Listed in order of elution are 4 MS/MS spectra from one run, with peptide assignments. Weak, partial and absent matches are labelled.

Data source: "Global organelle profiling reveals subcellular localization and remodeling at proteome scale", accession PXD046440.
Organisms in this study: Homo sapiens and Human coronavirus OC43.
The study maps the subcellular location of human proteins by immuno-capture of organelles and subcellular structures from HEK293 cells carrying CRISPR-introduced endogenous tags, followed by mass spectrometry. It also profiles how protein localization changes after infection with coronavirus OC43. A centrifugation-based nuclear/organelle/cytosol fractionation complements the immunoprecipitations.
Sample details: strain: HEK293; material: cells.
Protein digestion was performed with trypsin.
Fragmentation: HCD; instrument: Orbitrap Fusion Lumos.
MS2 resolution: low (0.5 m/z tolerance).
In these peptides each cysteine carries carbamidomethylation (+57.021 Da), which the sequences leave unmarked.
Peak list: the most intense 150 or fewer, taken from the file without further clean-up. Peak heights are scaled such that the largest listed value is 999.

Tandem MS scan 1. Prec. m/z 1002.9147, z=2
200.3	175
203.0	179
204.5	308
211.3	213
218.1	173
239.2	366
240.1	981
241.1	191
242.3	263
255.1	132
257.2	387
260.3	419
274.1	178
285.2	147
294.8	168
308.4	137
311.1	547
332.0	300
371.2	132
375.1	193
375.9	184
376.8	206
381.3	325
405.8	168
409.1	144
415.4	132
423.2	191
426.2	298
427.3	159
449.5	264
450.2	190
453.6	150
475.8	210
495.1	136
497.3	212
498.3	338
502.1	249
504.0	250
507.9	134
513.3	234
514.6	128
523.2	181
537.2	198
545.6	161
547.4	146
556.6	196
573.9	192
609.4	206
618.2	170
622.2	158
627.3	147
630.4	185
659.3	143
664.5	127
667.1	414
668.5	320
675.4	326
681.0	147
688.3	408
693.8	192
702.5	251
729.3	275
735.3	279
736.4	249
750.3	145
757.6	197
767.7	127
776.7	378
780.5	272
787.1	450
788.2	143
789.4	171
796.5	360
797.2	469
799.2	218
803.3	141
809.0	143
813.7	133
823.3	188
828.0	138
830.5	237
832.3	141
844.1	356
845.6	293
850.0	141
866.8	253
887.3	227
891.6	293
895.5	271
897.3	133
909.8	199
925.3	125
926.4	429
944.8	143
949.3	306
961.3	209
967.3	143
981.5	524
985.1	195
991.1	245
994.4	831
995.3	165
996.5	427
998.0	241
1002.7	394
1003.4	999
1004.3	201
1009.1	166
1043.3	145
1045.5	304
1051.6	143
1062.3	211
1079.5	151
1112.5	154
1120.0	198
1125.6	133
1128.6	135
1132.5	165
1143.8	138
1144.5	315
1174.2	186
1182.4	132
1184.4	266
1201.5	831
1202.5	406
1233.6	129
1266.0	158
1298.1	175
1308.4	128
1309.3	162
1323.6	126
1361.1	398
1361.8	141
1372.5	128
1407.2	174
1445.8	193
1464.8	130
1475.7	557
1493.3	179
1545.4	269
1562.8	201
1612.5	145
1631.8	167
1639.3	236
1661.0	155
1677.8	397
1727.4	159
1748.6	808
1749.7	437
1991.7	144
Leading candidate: no peptide assigned
Measured neutral mass: 2003.815 Da

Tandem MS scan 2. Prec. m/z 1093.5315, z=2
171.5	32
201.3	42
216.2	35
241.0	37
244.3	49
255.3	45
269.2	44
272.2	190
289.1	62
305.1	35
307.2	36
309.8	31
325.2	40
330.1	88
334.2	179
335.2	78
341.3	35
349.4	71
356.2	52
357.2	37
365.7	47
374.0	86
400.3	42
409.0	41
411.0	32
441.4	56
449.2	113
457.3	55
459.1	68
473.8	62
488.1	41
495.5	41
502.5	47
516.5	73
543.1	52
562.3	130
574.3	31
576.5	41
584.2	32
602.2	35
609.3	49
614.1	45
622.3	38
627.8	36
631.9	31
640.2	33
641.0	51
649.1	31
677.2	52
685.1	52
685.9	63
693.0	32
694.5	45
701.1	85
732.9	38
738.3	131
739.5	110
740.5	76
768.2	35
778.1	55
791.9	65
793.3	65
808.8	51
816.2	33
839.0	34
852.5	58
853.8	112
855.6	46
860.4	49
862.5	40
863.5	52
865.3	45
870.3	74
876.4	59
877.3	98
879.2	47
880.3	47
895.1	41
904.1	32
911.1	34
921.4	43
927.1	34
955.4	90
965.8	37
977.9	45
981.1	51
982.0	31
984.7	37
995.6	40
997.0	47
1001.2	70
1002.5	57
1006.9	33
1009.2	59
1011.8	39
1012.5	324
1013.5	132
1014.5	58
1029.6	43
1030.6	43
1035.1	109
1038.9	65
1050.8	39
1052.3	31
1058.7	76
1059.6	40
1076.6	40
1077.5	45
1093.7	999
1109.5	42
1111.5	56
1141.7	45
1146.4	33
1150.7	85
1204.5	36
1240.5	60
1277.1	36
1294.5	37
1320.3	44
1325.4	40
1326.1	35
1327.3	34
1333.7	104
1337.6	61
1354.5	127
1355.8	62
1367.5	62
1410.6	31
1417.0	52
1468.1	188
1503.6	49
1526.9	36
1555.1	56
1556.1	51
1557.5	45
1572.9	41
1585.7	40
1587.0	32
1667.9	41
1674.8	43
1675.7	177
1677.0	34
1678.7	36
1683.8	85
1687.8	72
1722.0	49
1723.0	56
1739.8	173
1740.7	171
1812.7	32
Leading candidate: VAYIPDEM[+15.9949]AAQQ[+0.9840]NPLQQPR
Confidence: about even, 50%
Not ruled out: VAYIPDEM[+15.9949]AAQQN[+0.9840]PLQQPR, less likely, 20%; VAYIPDEM[+15.9949]AAQ[+0.9840]QNPLQQPR, less likely, 10%
The peaks do not settle the modification site.
Protein match: Insulin-like growth factor 2 mRNA-binding protein 3 (IGF2BP3, O00425)
Measured neutral mass: 2185.048 Da
What each peak is, assuming the first: y2+ (272.2) | b3+ (334.2) | y15+ (1739.8) | y15+ isotope (1740.7) | y6+ (738.3) | y7+ (852.5) | b10+ (1077.5) | y9+ (1109.5) | y3+ (400.3) | y16++ (927.1)

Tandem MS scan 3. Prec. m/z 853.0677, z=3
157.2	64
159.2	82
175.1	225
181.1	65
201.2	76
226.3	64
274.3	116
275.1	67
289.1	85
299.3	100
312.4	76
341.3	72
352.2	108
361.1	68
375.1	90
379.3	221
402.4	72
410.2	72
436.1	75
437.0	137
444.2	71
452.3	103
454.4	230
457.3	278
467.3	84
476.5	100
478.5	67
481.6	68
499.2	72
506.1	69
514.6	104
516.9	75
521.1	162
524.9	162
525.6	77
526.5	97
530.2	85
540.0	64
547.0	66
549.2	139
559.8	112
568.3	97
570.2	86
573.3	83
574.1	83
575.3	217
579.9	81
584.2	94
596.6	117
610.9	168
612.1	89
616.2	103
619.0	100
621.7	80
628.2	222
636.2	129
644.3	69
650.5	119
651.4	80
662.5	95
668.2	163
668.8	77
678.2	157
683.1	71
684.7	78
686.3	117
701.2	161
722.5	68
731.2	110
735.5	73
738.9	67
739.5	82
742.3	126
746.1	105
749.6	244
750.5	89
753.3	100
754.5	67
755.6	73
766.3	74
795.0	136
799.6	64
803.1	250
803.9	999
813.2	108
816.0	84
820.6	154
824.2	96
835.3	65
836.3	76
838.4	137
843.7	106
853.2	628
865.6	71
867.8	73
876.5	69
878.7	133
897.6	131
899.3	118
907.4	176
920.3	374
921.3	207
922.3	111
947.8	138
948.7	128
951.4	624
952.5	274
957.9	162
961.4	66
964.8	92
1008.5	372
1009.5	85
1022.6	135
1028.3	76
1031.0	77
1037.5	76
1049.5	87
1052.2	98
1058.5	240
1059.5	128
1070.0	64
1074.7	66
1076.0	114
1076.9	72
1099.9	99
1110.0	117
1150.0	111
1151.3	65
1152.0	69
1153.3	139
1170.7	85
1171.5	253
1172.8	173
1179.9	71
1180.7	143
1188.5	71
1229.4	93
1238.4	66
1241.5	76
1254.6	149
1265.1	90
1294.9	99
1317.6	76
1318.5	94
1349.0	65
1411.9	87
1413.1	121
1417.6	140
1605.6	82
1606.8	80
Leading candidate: LHQGITVSDPPFDTQ[+0.9840]PRPDDSFS
Confidence: more likely than not, 80%
Measured neutral mass: 2556.181 Da
What each peak is: y14++ (803.9) | b9+ (951.4) | y8+ (920.3) | b9+ isotope (952.5) | b7+ (749.6) | b3+ (379.3) | y8+ isotope (921.3) | b10++ (524.9) | b5+ (549.2) | b21++ (1153.3) | b6+ (650.5) | b9++ (476.5) | b19++ (1052.2) | b7+ isotope (750.5) | y9+ (1049.5) | y5+ (570.2) | b11++ (573.3) | b8+ (836.3) | b4+ (436.1)

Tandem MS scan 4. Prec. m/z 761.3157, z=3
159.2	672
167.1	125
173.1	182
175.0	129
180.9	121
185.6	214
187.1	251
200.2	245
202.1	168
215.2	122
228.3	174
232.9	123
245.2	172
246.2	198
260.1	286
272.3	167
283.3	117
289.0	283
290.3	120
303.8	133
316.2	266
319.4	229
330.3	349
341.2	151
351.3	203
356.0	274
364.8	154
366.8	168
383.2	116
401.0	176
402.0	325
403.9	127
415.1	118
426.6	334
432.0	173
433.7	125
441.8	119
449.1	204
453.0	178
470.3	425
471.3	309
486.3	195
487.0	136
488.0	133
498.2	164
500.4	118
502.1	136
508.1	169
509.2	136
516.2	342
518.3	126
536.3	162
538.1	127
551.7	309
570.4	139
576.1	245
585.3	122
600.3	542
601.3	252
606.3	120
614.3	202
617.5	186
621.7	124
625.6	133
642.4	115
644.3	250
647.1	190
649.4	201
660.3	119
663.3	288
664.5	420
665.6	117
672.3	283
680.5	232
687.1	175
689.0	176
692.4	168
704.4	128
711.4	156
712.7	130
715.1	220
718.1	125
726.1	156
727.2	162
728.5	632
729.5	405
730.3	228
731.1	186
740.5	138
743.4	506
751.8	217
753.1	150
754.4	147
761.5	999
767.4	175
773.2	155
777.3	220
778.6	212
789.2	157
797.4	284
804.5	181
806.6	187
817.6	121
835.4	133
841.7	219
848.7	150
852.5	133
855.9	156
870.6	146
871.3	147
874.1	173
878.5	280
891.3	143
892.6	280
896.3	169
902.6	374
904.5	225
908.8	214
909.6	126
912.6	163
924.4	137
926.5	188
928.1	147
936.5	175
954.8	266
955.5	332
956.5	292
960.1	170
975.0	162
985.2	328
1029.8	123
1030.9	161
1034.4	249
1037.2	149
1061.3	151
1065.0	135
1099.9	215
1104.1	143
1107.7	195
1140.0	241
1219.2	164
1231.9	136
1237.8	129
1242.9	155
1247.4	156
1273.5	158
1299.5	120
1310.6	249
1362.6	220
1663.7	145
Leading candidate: NSDDTVTWDEYNIQM[+15.9949]YDR with an M+1 precursor
Confidence: almost certain, 99%
Modified residues: oxidation on M15
Protein match: Reticulocalbin-2 (RCN2, Q14257)
Measured neutral mass: 2280.925 Da (M+1 peak)
What each peak is: imm(W) (159.2) | y5+ (728.5) | y4+ (600.3) | y7+ (955.5) | a3+ (289.0) | y4+ isotope (601.3) | b9+ (1034.4) | b13++ (777.3) | y10+ (1362.6) | b14++ (841.7) | b4+ (432.0) | b2+ (202.1) | y1+ (175.0) | b4-NH3+ (415.1)